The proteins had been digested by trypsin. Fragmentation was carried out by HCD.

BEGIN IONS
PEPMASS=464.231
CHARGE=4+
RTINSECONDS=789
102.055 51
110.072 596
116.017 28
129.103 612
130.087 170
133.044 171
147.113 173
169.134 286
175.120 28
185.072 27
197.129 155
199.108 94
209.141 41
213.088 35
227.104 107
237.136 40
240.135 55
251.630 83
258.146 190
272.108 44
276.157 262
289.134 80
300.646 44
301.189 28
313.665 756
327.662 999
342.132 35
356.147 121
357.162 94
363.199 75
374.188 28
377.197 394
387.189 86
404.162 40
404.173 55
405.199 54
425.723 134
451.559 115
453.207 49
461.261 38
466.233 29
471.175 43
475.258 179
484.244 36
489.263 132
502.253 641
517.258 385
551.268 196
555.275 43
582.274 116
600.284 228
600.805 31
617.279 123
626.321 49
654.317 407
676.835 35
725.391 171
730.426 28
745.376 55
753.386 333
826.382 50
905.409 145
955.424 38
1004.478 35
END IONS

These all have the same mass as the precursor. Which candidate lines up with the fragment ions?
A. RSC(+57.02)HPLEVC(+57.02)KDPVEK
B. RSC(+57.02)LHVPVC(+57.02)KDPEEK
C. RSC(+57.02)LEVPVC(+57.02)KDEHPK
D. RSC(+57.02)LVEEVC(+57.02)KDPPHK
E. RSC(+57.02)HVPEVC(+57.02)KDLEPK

B

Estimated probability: 99%
Fragment annotation: imm. E at 102.055, imm. H at 110.072, y1-H2O at 129.103, y1-NH3 at 130.087, imm. C(cam) at 133.044, y1 at 147.113, VP-CO internal at 169.134, VP internal at 197.129, PE-CO internal at 199.108, HV-CO internal at 209.141, DP internal at 213.088, PE internal at 227.104, HV internal at 237.136, y4^2+ at 251.630, y2-H2O at 258.146, y2 at 276.157, C(+57.02)K internal at 289.134, b5^2+ at 327.662, DPE internal at 342.132, PEE internal at 356.147, PVC(+57.02) internal at 357.162, b6^2+ at 377.197, y3-H2O at 387.189, C(+57.02)KD internal at 404.162, b3 at 404.173, y3 at 405.199, b7^2+ at 425.723, b11^3+ at 451.559, y7^2+ at 453.207, DPEE internal at 471.175, b8^2+ at 475.258, y4-H2O at 484.244, a4 at 489.263, y4 at 502.253, b4 at 517.258, y9^2+ at 551.268, b9^2+ at 555.275, PVC(+57.02)KD internal at 600.284, y10^2+ at 600.805, y5 at 617.279, a5 at 626.321, b5 at 654.317, b11^2+ at 676.835, a6 at 725.391, y6 at 745.376, b6 at 753.386, y7 at 905.409, y8 at 1004.478